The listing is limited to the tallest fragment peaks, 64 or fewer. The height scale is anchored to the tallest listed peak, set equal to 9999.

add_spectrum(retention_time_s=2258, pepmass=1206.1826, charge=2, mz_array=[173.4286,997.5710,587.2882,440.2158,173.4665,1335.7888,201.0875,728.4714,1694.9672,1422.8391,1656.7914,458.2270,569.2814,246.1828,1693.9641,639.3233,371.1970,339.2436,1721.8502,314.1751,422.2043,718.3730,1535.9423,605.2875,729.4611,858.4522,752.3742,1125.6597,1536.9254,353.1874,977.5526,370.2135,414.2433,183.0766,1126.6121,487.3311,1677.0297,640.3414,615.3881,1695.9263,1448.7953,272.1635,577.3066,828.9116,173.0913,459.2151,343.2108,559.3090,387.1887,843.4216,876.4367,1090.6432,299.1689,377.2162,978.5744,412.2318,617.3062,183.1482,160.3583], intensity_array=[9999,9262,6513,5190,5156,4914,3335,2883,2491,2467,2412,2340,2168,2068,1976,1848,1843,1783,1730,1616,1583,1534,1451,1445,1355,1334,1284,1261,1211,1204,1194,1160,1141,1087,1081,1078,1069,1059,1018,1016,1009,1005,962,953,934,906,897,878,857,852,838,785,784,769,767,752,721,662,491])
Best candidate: [+42.0106]-SAIGSFLGTLSPLKPGDLGAQIVK [0.90]
Modified residues: acetylation on the N-terminus; Precursor error: +1.4 ppm; Bond coverage: 15 of 23; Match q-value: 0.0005; Protein match: Acetyl-CoA C-acetyltransferase (atoB, D5RE94); Position in protein: 12-35; Taxon: Fusobacterium nucleatum; Precursor neutral mass: 2410.351 Da; Residues the ladder does not order: S1-A2, G8-T9, P12-L13, P15-D17, G19-A20, Q21-I22, V23-K24
Assigned peaks: {"y2": 246.1828, "y4": 487.3311, "y6": 615.3881, "y7": 728.4714, "y10": 997.5710, "y11": 1125.6597, "y13": 1335.7888, "y14": 1422.8391, "y15": 1535.9423, "y17": 1693.9641, "b2": 201.0875, "b3": 314.1751, "b4": 371.1970, "b5": 458.2270, "b6": 605.2875, "b7": 718.3730, "b9": 876.4367, "b2-H2O": 183.0766, "b4-H2O": 353.1874, "b5-H2O": 440.2158, "b6-H2O": 587.2882, "b9-H2O": 858.4522, "a2": 173.0913, "internal-LGT": 272.1635, "internal-PLK": 339.2436, "internal-LGAQ": 370.2135, "y17 isotope": 1694.9672}

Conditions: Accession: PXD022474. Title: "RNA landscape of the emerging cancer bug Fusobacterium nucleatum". In terms of species, the sample is from Fusobacterium nucleatum subsp. nucleatum ATCC 23726. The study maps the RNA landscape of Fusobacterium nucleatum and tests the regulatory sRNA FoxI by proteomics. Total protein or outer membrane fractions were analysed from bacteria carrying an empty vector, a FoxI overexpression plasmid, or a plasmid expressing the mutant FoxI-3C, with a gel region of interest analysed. The sample: strain: ATCC 23726. Protein digestion was performed with trypsin. Instrument: Orbitrap Fusion, HCD.